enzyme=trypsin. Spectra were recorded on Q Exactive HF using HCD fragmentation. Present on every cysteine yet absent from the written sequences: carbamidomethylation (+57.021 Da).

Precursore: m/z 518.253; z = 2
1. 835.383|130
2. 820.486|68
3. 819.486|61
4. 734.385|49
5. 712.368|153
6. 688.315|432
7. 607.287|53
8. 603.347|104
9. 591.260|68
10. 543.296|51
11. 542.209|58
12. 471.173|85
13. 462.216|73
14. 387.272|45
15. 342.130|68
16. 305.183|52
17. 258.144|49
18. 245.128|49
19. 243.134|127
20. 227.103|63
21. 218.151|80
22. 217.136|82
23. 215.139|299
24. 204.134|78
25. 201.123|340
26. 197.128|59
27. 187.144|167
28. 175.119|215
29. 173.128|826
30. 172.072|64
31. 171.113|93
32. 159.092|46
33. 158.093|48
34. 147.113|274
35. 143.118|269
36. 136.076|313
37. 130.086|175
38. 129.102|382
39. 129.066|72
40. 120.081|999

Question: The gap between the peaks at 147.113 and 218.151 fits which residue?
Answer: It works out to 71.038, which fits alanine (A) (residue mass 71.037).

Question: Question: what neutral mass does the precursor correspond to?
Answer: Neutral mass: 1034.491 Da; formula: (m/z − 1.00728) × 2.

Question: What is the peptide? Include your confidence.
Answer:
#1 SLFPEDEAK 99%

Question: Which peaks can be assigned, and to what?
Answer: imm F at 120.08, y1-H2O at 129.10, y1-NH3 at 130.09, y1 at 147.11, a2 at 173.13, b2 at 201.12, internal FP-CO at 217.14, y2 at 218.15, internal PE at 227.10, internal FP at 245.13, internal PED at 342.13, y4 at 462.22, internal PEDE at 471.17, internal PEDEA at 542.21, y5 at 591.26, y6 at 688.32, y7 at 835.38